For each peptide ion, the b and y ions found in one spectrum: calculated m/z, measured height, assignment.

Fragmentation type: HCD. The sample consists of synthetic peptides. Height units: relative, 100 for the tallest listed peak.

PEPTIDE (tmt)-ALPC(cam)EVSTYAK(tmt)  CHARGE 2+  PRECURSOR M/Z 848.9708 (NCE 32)
```text
[1396.734] 10.00 y10
[1321.666] 8.00 b10
[1283.650] 91.99 y9
[1250.629] 4.00 b9
[1186.598] 10.00 y8
[1087.566] 8.00 b8
[1026.567] 7.00 y7
[986.518] 5.00 b7
[899.486] 15.00 b6
[897.524] 16.00 y6
[800.417] 21.00 b5
[798.456] 35.01 y5
[711.424] 18.99 y4
[698.871] 6.00 y10(2+)
[642.329] 10.00 y9(2+)
[610.376] 18.99 y3
[447.313] 24.00 y2
[414.291] 100.00 b2
[376.276] 50.00 y1
[301.207] 91.02 b1
```

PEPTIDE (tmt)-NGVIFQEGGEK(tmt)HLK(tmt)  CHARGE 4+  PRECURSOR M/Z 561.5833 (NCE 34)
```text
[888.514] 6.06 b6
[815.969] 18.18 y10(2+)
[809.454] 3.03 b11(2+)
[760.456] 21.22 b5
[742.435] 30.30 y9(2+)
[678.406] 63.62 y8(2+)
[626.419] 6.06 y3
[613.885] 87.89 y7(2+)
[613.387] 100.00 b4
[585.658] 6.06 b12(3+)
[585.374] 18.18 y6(2+)
[556.863] 6.06 y5(2+)
[544.315] 18.18 y10(3+)
[500.303] 72.71 b3
[495.293] 3.03 y9(3+)
[492.342] 9.09 y4(2+)
[489.360] 15.15 y2
[452.606] 6.06 y8(3+)
[409.592] 12.12 y7(3+)
[401.235] 18.18 b2
[376.276] 27.27 y1
[313.713] 3.03 y3(2+)
```

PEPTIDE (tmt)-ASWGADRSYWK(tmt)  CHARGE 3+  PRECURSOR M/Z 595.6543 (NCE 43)
```text
[817.404] 22.00 b6
[812.450] 21.00 y4
[742.878] 7.00 y10(2+)
[725.418] 14.00 y3
[705.344] 2.00 b10(2+)
[702.377] 16.00 b5
[699.362] 4.00 y9(2+)
[631.340] 33.01 b4
[612.304] 5.00 b9(2+)
[606.322] 3.00 y8(2+)
[577.811] 1.00 y7(2+)
[574.319] 15.00 b3
[562.355] 54.98 y2
[530.772] 4.00 b8(2+)
[487.256] 13.00 b7(2+)
[484.779] 32.01 y5(2+)
[388.239] 42.99 b2
[376.276] 100.00 y1
[301.207] 52.00 b1
```

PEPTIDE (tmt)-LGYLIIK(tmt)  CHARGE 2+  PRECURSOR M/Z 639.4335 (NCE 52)
```text
[789.507] 4.00 b5
[715.528] 2.00 y4
[676.423] 29.00 b4
[602.444] 7.00 y3
[563.339] 85.01 b3
[489.360] 24.00 y2
[400.276] 100.00 b2
[376.276] 56.01 y1
[343.254] 60.99 b1
```

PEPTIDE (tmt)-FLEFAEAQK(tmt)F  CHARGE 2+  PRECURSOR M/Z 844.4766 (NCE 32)
```text
[1311.715] 56.98 y9
[1198.631] 54.98 y8
[1165.609] 30.00 b8
[1069.588] 71.00 y7
[1037.551] 33.01 b7
[966.513] 64.01 b6
[922.520] 60.99 y6
[851.482] 46.00 y5
[837.471] 52.00 b5
[766.434] 58.01 b4
[761.937] 100.00 b9(2+)
[722.440] 66.99 y4
[651.403] 34.01 y3
[619.365] 99.02 b3
[523.344] 42.99 y2
[490.323] 54.98 b2
[377.239] 77.00 b1
```